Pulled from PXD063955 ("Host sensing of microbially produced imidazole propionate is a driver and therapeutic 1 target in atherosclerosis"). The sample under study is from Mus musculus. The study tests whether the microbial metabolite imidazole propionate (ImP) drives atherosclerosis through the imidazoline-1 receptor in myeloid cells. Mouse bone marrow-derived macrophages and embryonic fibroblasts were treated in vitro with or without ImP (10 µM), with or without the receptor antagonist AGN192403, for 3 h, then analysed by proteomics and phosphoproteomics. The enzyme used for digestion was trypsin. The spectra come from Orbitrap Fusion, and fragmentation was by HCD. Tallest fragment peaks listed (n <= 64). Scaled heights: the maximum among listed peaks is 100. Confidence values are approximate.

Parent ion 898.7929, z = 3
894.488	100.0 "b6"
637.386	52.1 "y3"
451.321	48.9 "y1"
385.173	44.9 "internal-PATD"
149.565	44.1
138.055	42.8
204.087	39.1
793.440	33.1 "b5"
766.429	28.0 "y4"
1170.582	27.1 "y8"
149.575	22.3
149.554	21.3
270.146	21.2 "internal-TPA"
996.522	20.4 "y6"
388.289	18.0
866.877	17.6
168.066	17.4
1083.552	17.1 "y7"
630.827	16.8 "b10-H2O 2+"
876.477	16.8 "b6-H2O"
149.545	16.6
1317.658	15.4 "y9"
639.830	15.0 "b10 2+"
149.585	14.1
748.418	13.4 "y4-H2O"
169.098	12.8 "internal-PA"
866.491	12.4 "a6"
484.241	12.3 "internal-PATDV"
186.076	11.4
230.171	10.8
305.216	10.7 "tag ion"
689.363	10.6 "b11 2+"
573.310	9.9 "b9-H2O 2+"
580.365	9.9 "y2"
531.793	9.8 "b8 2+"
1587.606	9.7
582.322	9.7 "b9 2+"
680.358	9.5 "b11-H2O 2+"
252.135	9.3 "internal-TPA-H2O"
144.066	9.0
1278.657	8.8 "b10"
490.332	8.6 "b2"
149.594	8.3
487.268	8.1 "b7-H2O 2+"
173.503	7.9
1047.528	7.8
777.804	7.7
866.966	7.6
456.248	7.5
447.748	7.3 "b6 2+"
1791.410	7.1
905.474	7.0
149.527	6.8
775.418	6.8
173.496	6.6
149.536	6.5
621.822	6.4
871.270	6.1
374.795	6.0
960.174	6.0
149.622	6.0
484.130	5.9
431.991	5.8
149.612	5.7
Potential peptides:
  K[TMTpro]GSSETPATDVFSSTEEGEK[TMTpro], moderate, 75%
  [TMTpro]-KGSSETPATDVFSSTEEGEK[TMTpro], very weak, 25%
The fragments leave the site open.
Protein: 26S proteasome non-ATPase regulatory subunit 12 (Psmd12, Q9D8W5) | Protein's organism: Mus musculus